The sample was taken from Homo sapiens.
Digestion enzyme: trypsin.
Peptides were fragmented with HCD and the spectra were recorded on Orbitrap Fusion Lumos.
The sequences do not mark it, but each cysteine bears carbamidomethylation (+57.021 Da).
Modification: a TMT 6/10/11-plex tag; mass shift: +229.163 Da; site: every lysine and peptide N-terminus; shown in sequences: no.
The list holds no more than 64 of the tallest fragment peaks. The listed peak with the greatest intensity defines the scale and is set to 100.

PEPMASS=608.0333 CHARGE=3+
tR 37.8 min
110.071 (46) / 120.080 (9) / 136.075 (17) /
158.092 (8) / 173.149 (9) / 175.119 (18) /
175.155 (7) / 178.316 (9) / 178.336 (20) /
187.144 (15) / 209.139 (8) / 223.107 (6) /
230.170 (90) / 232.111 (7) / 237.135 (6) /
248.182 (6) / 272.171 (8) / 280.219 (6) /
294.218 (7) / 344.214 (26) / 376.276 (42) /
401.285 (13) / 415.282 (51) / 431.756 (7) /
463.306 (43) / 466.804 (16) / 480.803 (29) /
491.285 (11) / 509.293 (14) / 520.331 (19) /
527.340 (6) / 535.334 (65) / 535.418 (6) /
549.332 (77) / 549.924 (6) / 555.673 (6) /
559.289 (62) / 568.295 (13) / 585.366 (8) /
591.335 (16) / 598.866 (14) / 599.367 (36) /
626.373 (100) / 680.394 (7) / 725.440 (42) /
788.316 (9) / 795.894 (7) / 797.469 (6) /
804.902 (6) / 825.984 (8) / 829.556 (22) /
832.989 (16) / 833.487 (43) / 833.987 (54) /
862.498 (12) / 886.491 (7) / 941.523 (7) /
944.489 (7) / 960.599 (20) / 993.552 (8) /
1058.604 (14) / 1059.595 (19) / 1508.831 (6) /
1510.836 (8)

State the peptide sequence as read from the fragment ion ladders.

The precursor at m/z 608.0333 with charge 3+ has a neutral mass of 1821.078 Da.

y series, C-terminal residue first, counted from water plus a proton (19.018):
y1 376.276: +357.258 = K(+229.16)
y2 463.306: +87.030 = S
y3 626.373: +163.067 = Y
y4 725.440: +99.067 = V
y5 862.498: +137.058 = H
The last y ion falls 959.59 short of MH+, which corresponds to a gap that this step does not resolve

b series read N-terminus first; origin at a proton (1.007):
b(n) 829.556: +828.549 = a gap that this step does not resolve
b(n) 960.599: +131.043 = M

So far the sequence reads [828.549 Da]MHVYSK, with masses in place of the unread parts.

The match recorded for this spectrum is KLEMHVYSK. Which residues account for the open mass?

The gap of 828.549 is (+229.16)-K(+229.16)LE, calculated 828.547.
Calculated mass 1821.079 Da; observed 1821.078 Da.

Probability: 99%
Ions assigned:
y1 376.276
y2 463.306
y3 626.373
y4 725.440
y5 862.498
y5++ 431.756
b1++ 294.218
b3 829.556
b3++ 415.282
b4 960.599
b4++ 480.803
b5++ 549.332
b6++ 598.866
b7++ 680.394
internal HV-CO 209.139
internal HV 237.135
imm. H 110.071
imm. Y 136.075
tag ion 230.170